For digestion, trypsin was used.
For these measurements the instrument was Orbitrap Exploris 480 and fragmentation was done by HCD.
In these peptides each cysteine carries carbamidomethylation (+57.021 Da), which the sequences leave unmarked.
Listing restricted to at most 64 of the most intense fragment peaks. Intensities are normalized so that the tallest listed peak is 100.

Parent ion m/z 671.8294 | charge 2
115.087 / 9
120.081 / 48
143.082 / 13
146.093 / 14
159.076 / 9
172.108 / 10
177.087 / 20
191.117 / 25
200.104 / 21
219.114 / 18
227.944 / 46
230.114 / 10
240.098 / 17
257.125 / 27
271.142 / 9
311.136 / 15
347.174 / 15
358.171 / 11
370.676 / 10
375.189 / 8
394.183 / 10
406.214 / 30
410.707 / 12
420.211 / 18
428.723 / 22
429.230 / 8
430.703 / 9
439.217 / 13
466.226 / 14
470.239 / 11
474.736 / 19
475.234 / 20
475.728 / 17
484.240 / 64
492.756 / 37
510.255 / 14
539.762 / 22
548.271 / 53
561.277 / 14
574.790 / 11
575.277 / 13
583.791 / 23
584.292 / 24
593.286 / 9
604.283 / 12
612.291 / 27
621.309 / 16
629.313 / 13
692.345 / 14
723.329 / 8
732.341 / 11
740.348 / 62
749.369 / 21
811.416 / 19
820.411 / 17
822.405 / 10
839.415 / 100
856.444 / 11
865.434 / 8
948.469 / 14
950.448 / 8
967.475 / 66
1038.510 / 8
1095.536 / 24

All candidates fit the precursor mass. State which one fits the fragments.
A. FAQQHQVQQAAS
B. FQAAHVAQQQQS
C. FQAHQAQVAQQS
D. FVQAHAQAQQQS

Candidate A. Number of matched b and y ions: 14 for A, 1 for B, 3 for C and 0 for D.

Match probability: 99%
Matched peaks: AA-CO internal = 115.087, F immonium = 120.081, AA internal = 143.082, y2-H2O = 159.076, AQ-CO internal = 172.108, y2 = 177.087, a2 = 191.117, AQ internal = 200.104, b2 = 219.114, y3-H2O = 230.114, QQ internal = 257.125, QAA internal = 271.142, b3 = 347.174, y4-H2O = 358.171, b6²⁺ = 370.676, QQH internal = 394.183, b7²⁺ = 420.211, b4 = 475.234, b8-NH3²⁺ = 475.728, b8²⁺ = 484.240, b9-NH3²⁺ = 539.762, b9²⁺ = 548.271, b10-H2O²⁺ = 574.790, b10-NH3²⁺ = 575.277, b10²⁺ = 583.791, a5 = 584.292, b5 = 612.291, b6-NH3 = 723.329, b6 = 740.348, b7 = 839.415, b8-NH3 = 950.448, b8 = 967.475, b9 = 1095.536